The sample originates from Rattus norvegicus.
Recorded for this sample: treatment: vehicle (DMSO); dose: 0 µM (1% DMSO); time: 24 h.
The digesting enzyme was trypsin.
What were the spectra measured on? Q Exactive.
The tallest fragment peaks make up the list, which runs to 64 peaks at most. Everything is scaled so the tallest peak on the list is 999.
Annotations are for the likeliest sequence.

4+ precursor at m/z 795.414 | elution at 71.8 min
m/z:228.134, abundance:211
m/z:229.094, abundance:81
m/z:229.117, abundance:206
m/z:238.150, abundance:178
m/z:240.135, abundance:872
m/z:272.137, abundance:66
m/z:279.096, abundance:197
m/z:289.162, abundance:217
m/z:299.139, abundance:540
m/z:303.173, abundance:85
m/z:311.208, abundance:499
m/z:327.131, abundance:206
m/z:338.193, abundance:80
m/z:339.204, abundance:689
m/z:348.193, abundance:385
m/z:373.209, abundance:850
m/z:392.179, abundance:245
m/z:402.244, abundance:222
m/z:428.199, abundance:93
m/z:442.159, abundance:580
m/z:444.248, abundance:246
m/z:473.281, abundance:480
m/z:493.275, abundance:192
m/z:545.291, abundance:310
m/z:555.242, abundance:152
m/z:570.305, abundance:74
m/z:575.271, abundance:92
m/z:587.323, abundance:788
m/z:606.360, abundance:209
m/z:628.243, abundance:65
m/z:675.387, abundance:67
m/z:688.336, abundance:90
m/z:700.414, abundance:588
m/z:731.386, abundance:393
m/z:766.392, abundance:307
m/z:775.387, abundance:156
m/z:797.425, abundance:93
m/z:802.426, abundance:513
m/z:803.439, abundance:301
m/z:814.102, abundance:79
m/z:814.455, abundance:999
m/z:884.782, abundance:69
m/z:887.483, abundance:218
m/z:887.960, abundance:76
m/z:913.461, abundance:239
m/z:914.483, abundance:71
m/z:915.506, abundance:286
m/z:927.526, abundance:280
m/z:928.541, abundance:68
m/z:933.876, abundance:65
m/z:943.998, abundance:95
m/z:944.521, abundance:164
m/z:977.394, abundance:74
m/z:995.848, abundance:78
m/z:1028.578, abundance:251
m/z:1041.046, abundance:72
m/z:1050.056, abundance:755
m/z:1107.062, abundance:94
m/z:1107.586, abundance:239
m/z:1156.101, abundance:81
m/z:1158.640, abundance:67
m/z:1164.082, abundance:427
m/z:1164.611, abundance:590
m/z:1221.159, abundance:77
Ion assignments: y3 = 373.209 | y4 = 444.248 | y5 = 545.291 | y7 = 731.386 | y8 = 802.426 | y9 = 915.506 | y10 = 1028.578 | y16 2+ = 887.483 | y17 2+ = 943.998 | y19 2+ = 1050.056 | y20 2+ = 1107.062 | y21 2+ = 1164.082 | y22 3+ = 814.102 | b3 = 348.193 | y19-H2O 2+ = 1041.046 | internal NPD = 327.131 | internal YDL = 392.179 | internal YYD = 442.159 | internal LYYD = 555.242
Top hit: ALYYDLINNPDIHSTYKELLASVTAPEK
Estimated confidence: high
Also possible: -
PTMs: none
Matched intensity: 36%
Bonds covered: 14 of 27
Observed mass: 3177.627 Da
Stretches of unproven order: A1-Y3, Y4-L6, P10-D11, H13-E18, S22-V23, P26-K28